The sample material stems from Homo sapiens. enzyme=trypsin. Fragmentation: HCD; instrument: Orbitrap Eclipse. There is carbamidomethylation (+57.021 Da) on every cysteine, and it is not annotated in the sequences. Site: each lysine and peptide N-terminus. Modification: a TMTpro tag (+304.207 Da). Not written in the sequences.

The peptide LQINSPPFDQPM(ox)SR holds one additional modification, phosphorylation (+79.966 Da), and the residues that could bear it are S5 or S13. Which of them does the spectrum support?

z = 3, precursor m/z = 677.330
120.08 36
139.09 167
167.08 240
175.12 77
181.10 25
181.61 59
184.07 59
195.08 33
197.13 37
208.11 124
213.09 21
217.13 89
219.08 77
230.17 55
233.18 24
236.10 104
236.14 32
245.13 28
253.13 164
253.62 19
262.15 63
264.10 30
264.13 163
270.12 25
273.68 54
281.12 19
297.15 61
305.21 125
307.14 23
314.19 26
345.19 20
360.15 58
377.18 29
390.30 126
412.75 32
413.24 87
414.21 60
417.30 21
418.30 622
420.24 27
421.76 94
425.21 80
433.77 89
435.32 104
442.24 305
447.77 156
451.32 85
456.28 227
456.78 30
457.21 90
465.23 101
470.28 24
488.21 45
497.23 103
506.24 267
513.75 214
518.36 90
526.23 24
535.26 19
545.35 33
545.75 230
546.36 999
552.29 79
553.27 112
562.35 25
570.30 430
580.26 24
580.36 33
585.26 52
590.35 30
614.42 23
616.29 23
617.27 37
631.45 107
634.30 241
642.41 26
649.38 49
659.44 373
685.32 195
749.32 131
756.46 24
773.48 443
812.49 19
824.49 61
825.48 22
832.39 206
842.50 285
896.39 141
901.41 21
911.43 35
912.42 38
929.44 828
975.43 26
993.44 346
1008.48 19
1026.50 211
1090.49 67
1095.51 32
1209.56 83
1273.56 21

Site: S5. Peptide: LQINS(ph)PPFDQPM(ox)SR. Checked against y4 at 506.24, y5 at 634.30 and y8 at 993.44: S5 fits, no fit for S13.

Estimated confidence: high
Matched peaks:
175.12 → y1
262.15 → y2
506.24 → y4
253.62 → y4(2+)
634.30 → y5
749.32 → y6
896.39 → y7
993.44 → y8
497.23 → y8(2+)
1090.49 → y9
545.75 → y9(2+)
418.30 → b1
546.36 → b2
659.44 → b3
773.48 → b4
245.13 → y2-NH3
345.19 → y3-CH4SO
442.24 → y4-CH4SO
570.30 → y5-CH4SO
616.29 → y5-H2O
617.27 → y5-NH3
685.32 → y6-CH4SO
832.39 → y7-CH4SO
929.44 → y8-CH4SO
975.43 → y8-H2O
465.23 → y8-CH4SO(2+)
1026.50 → y9-CH4SO
513.75 → y9-CH4SO(2+)
580.26 → y10-H3PO4(2+)
1273.56 → y11-H3PO4
642.41 → b3-NH3
756.46 → b4-NH3
842.50 → b5-H3PO4
390.30 → a1
518.36 → a2
631.45 → a3
360.15 → internal-PFD
457.21 → internal-PPFD
488.21 → internal-PFDQ
585.26 → internal-PPFDQ
120.08 → imm(F)
305.21 → tag ion